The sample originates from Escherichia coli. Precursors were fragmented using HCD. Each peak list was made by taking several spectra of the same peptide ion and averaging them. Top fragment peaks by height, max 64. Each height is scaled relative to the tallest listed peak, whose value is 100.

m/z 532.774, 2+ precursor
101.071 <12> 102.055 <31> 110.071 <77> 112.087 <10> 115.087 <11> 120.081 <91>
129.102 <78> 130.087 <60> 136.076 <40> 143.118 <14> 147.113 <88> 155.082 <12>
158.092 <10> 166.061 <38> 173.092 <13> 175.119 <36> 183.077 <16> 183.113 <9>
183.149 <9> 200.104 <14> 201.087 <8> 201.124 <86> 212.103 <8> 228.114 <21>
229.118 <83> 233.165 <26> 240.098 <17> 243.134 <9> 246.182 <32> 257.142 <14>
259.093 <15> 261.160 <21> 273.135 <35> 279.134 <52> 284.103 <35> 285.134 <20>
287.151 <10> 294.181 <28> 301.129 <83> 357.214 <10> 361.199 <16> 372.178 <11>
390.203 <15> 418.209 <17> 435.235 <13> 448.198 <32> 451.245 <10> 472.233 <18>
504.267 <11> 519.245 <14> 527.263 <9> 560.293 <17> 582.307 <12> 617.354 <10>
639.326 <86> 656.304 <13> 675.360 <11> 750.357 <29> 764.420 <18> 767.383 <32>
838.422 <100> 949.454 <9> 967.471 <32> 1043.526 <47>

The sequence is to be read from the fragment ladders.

For precursor m/z 532.774 and charge 2+: neutral mass 1063.533 Da.

The y series goes from the C-terminus, and its starting value is water plus a proton (19.018):
y1 147.113: +128.095 = K
y2 246.182: +99.069 = V
y4 504.267: +258.085 = a gap consistent with E + E
y5 617.354: +113.087 = L/I
y6 764.420: +147.066 = F
MH+ - last y ion: 300.12 = a gap that fits H + Y, or N + W (order open)

With a proton (1.007) as the starting point, the b ladder from the N-terminus reads:
b2 301.129: +300.122 = a gap that fits H + Y, or N + W (order open)
b3 448.198: +147.069 = F

The steps fix <gap 300.122>FL<gap 258.085>VK, where a mass stands for residues that they leave open. L is written for L/I.

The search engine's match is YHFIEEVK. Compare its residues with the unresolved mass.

YH weighs 300.122, for the gap of 300.122.
EE weighs 258.085, for the gap of 258.085.
Whole peptide: calculated 1063.534 Da, measured 1063.533.

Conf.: 0.99
Labelled peaks: 102.055 imm E, 110.071 imm H, 120.081 imm F, 129.102 y1-H2O, 130.087 y1-NH3, 136.076 imm Y, 147.113 y1, 246.182 y2, 273.135 a2, 301.129 b2, 357.214 y3-H2O, 372.178 internal IEE, 390.203 internal FIE, 448.198 b3, 451.245 y7 2+, 504.267 y4, 519.245 internal FIEE, 527.263 internal HFIE, 617.354 y5, 764.420 y6